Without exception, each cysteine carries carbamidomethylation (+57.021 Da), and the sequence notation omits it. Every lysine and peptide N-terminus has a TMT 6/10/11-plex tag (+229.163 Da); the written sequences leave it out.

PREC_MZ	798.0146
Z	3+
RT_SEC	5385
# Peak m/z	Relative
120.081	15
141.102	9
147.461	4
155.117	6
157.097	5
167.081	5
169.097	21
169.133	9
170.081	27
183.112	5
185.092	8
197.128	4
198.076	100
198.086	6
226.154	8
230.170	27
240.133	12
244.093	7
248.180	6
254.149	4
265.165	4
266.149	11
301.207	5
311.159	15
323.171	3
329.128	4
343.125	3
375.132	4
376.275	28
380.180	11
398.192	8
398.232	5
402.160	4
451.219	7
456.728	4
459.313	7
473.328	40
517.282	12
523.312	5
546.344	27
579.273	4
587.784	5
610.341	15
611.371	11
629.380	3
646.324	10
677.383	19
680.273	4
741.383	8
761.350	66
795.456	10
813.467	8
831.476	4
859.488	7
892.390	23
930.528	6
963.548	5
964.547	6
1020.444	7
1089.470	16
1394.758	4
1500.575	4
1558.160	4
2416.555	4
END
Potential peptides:
  ATDEDMQS(+79.97)LAS(+79.97)LMSM(+15.99)K (confidence 0.99)
Calculated monoisotopic mass: 2391.0216 Da | Error: +0.2 ppm | Share of listed intensity explained: 37% | Cleavages seen: 10 of 15 | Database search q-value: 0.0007 | Organism: Homo sapiens
Annotation: {"761.350": "b5", "376.275": "y1", "546.344": "y3-CH4SO", "230.170": "cleaved tag", "892.390": "b6", "677.383": "y4-CH4SO", "1089.470": "b8-H3PO4", "610.341": "y3", "517.282": "b3", "646.324": "b4", "741.383": "y4", "1020.444": "b7", "459.313": "y2-CH4SO", "523.312": "y2", "301.207": "b1", "375.132": "int. DMQ"}

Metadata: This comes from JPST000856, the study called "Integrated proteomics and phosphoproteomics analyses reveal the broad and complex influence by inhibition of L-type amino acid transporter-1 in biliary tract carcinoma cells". In terms of species, the sample is from Homo sapiens. Conditions of this sample: strain: KKU-213; material: biliary tract cancer cells; extract: IMAC phosphopeptide enrichment. The proteins had been digested by trypsin. The instrument in this experiment was Q Exactive.